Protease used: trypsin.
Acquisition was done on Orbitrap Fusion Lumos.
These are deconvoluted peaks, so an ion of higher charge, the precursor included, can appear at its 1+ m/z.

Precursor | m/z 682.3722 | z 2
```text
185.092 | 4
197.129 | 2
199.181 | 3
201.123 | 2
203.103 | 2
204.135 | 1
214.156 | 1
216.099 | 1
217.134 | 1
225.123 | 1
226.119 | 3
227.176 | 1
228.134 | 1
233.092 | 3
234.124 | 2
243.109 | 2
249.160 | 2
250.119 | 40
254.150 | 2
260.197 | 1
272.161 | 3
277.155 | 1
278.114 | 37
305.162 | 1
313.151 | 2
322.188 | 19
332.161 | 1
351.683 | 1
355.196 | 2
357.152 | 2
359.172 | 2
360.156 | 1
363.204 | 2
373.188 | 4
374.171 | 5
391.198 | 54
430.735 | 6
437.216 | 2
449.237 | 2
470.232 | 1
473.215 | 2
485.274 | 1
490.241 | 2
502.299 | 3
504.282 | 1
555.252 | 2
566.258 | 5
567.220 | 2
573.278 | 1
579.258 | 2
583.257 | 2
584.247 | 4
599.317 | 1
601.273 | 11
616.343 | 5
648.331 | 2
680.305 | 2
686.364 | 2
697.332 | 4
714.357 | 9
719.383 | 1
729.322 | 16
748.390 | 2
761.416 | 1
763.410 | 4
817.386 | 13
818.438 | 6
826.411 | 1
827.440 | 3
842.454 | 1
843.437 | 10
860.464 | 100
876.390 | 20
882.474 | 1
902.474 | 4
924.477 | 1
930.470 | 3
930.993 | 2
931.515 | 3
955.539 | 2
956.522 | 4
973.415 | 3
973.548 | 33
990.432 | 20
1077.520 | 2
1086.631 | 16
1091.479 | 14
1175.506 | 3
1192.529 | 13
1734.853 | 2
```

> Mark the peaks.
y2 +IK = 260.197, y4 +NQ = 502.299, y5 +N = 616.343, y6 +F = 763.410, y7 +P = 860.464, y7(2+) = 430.735, y8 +I = 973.548, y9 +I = 1086.631, b2 +NY = 278.114, b3 +I = 391.198, b4 +I = 504.282, y4-NH3 = 485.274, y5-NH3 = 599.317, y7-NH3 = 843.437, y8-NH3 = 956.522, b3-H2O = 373.188, b3-NH3 = 374.171, a2 = 250.119, a3 = 363.204, int(II-CO) = 199.181, int(II) = 227.176, int(NQ) = 243.109, int(YI-CO) = 249.160, int(YI) = 277.155, int(NNQ) = 357.152, int(PFN) = 359.172, int(PFNN) = 473.215, int(PFNNQ) = 601.273, int(PFNNQI) = 714.357

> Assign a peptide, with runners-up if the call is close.
- NYIIPFNNQIK: 0.99

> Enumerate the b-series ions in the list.
b2, b3 and b4.

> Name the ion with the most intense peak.
m/z 860.464 = y7; the last 7 residues (PFNNQIK), charge 1+.

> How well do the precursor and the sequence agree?
The calculated m/z is 682.3721, so the error is +0.2 ppm.